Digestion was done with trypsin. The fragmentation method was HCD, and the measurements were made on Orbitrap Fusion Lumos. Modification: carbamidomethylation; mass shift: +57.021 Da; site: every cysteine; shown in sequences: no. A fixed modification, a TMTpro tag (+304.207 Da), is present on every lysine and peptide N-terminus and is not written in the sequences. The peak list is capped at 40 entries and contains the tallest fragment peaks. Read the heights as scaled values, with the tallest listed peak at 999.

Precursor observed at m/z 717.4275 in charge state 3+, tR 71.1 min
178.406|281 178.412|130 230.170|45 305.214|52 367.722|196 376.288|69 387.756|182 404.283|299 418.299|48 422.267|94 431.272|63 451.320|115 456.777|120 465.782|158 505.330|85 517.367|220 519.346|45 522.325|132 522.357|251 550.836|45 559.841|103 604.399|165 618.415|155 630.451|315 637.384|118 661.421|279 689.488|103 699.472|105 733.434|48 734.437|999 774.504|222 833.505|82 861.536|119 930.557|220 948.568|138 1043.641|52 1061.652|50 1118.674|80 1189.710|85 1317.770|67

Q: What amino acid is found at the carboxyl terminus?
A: The residue is lysine (K).

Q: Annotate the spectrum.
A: y1 +K = 451.320, y2 +A = 522.357, y3 +D = 637.384, y4 +P = 734.437, y4 2+ = 367.722, y5 +V = 833.505, b2 +SI = 505.330, b3 +V = 604.399, b4 +G = 661.421, b5 +L = 774.504, b6 +S = 861.536, b7 +S = 948.568, b8 +L = 1061.652, b9 +G = 1118.674, b10 +A = 1189.710, b11 +Q = 1317.770, b7-H2O = 930.557, b8-H2O = 1043.641, intact tag = 305.214

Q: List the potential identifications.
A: SIVGLSSLGAQVPDAK (prob. 99%)

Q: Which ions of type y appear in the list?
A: y1, y2, y3, y4 and y5.